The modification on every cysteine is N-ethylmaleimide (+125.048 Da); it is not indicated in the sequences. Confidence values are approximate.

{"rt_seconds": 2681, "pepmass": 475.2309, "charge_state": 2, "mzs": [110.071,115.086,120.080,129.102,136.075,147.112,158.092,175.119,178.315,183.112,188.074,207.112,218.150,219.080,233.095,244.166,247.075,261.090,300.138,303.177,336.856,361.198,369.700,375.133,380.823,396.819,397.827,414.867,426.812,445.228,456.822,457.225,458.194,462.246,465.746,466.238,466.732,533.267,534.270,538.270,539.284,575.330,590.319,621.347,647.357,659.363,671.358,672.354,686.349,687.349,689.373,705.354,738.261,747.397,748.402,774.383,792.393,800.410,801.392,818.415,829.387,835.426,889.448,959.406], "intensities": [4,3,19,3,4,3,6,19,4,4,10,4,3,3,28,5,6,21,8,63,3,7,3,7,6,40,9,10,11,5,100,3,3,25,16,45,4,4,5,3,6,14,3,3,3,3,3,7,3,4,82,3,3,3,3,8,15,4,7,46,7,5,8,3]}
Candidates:
1) MENLTWR: 99%
Mods: none
Bond coverage: 6 of 6
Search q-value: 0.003
Stretches of unproven order: none
Identified fragments:
689.373	y5
818.415	y6
233.095	a2
462.246	y3
261.090	b2
175.119	y1
575.330	y4
361.198	y2
801.392	y6-NH3
375.133	b3
158.092	y1-NH3
800.410	y6-H2O
671.358	y5-H2O

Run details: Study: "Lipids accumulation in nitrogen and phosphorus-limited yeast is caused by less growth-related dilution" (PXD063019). Species listed for the study: Yarrowia lipolytica and Rhodotorula toruloides. Cleaved with trypsin. Fragmentation was carried out by HCD.